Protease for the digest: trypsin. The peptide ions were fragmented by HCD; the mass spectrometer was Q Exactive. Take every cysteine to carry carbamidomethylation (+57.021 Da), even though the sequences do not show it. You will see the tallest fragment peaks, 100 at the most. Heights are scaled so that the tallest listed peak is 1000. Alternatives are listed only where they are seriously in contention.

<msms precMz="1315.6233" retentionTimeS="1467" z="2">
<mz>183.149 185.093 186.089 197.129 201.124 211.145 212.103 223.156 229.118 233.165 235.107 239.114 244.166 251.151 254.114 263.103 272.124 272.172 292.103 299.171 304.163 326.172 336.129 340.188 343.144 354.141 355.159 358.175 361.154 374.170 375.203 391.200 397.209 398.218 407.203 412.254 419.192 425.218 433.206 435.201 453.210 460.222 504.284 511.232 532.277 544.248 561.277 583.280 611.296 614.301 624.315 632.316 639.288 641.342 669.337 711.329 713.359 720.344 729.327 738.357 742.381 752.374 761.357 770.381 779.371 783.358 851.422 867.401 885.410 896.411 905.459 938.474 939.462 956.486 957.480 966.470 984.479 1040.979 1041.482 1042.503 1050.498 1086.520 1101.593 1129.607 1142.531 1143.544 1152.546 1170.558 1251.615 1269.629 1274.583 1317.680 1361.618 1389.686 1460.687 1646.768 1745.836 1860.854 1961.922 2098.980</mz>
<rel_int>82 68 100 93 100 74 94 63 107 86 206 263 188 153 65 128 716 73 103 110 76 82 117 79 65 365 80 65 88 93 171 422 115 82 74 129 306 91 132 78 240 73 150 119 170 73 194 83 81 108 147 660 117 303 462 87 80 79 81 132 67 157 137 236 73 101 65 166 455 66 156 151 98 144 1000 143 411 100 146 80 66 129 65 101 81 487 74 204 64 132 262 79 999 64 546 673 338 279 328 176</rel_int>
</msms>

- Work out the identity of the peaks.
  957.48 -> y8+ | 1361.62 -> y12+ | 272.12 -> b3+ | 1646.77 -> y14+ | 632.32 -> y5+ | 1460.69 -> y13+ | 1143.54 -> y10+ | 669.34 -> b6+ | 885.41 -> b8+ | 391.20 -> a4+ | 984.48 -> b9+ | 354.14 -> int HTD | 1745.84 -> y15+ | 1961.92 -> y17+ | 419.19 -> b4+ | 641.34 -> a6+ | 1860.85 -> y16+ | 239.11 -> int HT | 1274.58 -> y11+ | 453.21 -> int HTDV | 770.38 -> b7+ | 235.11 -> int DF-CO | 1170.56 -> b10+ | 561.28 -> y4+ | 2098.98 -> y18+ | 375.20 -> y3+ | 532.28 -> b5+ | 867.40 -> b8-H2O+ | 752.37 -> b7-H2O+ | 251.15 -> int IH | 504.28 -> a5+ | 1041.48 -> y18-NH3++ | 956.49 -> a9+ | 966.47 -> b9-H2O+ | 761.36 -> y6+ | 1269.63 -> b11+ | 1086.52 -> y9+ | 263.10 -> int DF | 336.13 -> int HTD-H2O | 397.21 -> int PVEA | 614.30 -> y5-H2O+ | 229.12 -> int VE | 201.12 -> int VE-CO | 1040.98 -> y18-H2O++ | 939.46 -> y8-H2O+ | 197.13 -> int PV | 398.22 -> int FIH | 326.17 -> int EPV | 304.16 -> y2+ | 1152.55 -> b10-H2O+ | 544.25 -> y4-NH3+ | 254.11 -> b3-H2O+ | 358.18 -> y3-NH3+ | 1251.62 -> b11-H2O+ | 223.16 -> int IH-CO

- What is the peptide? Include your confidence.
  GVDFIHTDVWVSMGEPVEAWAER - confident, 99%

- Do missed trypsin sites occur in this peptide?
  Count: 0.

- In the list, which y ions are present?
  y2, y3, y4, y5, y6, y8, y9, y10, y11, y12, y13, y14, y15, y16, y17 and y18.

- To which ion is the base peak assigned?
  The ion y8+ accounts for m/z 957.480: the last 8 residues (PVEAWAER), charge 1+.